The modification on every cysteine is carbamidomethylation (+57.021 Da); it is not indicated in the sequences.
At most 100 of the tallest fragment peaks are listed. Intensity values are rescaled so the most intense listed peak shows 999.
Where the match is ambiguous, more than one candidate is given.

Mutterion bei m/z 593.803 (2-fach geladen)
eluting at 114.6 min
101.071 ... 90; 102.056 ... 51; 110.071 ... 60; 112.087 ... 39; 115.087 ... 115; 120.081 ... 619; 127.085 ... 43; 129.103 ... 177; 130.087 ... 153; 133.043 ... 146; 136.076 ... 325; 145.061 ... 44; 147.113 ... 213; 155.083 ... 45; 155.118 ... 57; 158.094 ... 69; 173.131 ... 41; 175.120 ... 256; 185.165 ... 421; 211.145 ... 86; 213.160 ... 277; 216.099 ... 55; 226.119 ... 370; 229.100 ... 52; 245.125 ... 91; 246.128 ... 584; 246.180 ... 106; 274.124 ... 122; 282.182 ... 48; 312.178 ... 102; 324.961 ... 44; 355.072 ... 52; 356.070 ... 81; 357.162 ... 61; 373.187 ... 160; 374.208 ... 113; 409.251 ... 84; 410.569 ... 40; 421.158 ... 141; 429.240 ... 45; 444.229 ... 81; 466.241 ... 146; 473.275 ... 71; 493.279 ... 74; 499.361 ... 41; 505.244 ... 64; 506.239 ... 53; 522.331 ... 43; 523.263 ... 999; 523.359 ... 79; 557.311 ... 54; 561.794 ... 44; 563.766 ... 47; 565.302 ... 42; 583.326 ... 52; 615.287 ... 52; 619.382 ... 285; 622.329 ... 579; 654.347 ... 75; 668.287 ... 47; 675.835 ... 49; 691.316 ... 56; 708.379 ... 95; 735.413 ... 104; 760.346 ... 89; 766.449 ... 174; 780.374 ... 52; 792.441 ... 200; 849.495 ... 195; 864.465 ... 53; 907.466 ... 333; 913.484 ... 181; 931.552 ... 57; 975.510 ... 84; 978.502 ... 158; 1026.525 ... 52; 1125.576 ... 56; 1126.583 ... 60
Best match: CLM[Oxidation]FPLYVK (99%)
Mods: oxidation on M3
Formula: C56H87N11O13S2
Cleavages seen: 7 of 8
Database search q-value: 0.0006
From protein: Mitochondrial inner membrane protein OXA1 (OXA1, P39952)
Protein's organism: Saccharomyces cerevisiae
Order taken from the database: C1-L2
Ions assigned:
m/z 120.081: imm. F
m/z 246.128: a2
m/z 136.076: imm. Y
m/z 619.382: y5
m/z 147.113: y1
m/z 849.495: y7-CH4SO
m/z 913.484: y7
m/z 129.103: y1-H2O
m/z 766.449: y6
m/z 130.087: y1-NH3
m/z 133.043: a1
m/z 421.158: b3
m/z 274.124: b2
m/z 374.208: internal PLY
m/z 246.180: y2
m/z 760.346: b6-H2O
m/z 409.251: y3
m/z 473.275: internal PLYV
m/z 357.162: b3-CH4SO
m/z 522.331: y4

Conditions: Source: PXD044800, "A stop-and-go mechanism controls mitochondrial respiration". Species sampled: Saccharomyces cerevisiae. Proteins were cut into peptides with trypsin. Acquisition instrument: Orbitrap Exploris 480.